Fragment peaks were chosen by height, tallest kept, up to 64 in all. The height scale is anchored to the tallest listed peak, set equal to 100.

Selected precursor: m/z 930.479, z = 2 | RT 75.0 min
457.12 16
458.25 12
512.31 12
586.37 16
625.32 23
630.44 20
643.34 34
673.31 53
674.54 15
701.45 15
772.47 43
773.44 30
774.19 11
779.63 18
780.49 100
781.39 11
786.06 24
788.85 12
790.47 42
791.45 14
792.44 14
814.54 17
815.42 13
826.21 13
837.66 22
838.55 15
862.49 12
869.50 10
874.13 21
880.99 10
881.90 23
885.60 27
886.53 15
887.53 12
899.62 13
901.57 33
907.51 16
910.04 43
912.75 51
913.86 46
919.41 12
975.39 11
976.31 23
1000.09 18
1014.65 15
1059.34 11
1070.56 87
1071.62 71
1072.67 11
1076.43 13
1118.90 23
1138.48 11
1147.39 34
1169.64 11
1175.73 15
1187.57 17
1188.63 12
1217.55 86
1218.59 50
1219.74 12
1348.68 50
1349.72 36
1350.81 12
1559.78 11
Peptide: VSDPIMFGQIVSEFYK (secure, 99%)
PTMs: none | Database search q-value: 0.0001 | Neutral mass: 1858.943 Da
Explained peaks:
1070.56 y9
1217.55 y10
1071.62 y9 iso1
673.31 y5
1218.59 y10 iso1
1348.68 y11
772.47 y6
790.47 b7
1349.72 y11 iso1
643.34 b6
885.60 y7
625.32 b6-H2O
837.66 y14^2
1187.57 b11
457.12 y3
586.37 y4
886.53 y7 iso1
791.45 b7 iso1
512.31 b5
1188.63 b11 iso1
975.39 b9
1169.64 b11-H2O
880.99 y15^2

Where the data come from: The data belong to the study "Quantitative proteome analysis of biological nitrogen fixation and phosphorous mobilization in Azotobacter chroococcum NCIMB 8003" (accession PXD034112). Sample conditions: organism: Azotobacter chroococcum; strain: NCIMB 8003; material: cells. Proteins were digested with trypsin. How were the spectra acquired? On Orbitrap Fusion, using CID. Fragments were measured at unit resolution, so match them within 0.5 m/z.